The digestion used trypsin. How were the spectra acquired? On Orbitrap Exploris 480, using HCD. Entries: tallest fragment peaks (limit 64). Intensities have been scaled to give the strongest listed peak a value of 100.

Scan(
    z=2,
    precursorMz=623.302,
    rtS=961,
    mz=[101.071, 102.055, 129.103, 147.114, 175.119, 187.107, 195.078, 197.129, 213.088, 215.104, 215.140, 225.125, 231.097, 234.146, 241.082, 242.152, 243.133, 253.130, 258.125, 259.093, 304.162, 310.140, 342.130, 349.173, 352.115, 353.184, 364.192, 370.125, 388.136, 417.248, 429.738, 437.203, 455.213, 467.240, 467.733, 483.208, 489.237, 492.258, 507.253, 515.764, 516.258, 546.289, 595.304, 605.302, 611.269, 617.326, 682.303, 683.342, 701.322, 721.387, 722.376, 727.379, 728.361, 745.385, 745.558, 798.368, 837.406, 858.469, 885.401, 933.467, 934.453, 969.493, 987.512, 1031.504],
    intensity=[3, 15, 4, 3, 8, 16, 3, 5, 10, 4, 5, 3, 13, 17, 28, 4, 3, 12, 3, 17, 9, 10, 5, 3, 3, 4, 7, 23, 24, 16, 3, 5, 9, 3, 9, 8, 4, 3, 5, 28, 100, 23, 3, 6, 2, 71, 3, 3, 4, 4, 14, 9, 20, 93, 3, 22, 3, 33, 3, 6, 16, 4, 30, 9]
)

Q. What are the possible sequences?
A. EEEIQAEIER [99%]

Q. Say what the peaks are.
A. y6+ (745.39); y5+ (617.33); y7+ (858.47); y8+ (987.51); b2-H2O+ (241.08); b3+ (388.14); b3-H2O+ (370.13); y4+ (546.29); y6-NH3+ (728.36); b2+ (259.09); y3+ (417.25); a1+ (102.06); a2+ (231.10); y6-H2O+ (727.38); y2+ (304.16); b4-H2O+ (483.21); y1+ (175.12); y6-H2O++ (364.19); int(EI-CO) (215.14); int(IQ) (242.15); y8-H2O+ (969.49); b6-H2O+ (682.30); int(EI-H2O) (225.13); immonium Q (101.07); y7++ (429.74); int(EI) (243.13); b5-H2O+ (611.27)

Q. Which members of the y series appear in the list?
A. y1, y2, y3, y4, y5, y6, y7 and y8.

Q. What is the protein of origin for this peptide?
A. Trigger factor (tig, A0A1M4X173, Desulfofundulus australicus), residues 375 to 384; the same sequence is also encoded elsewhere (other genes: 1).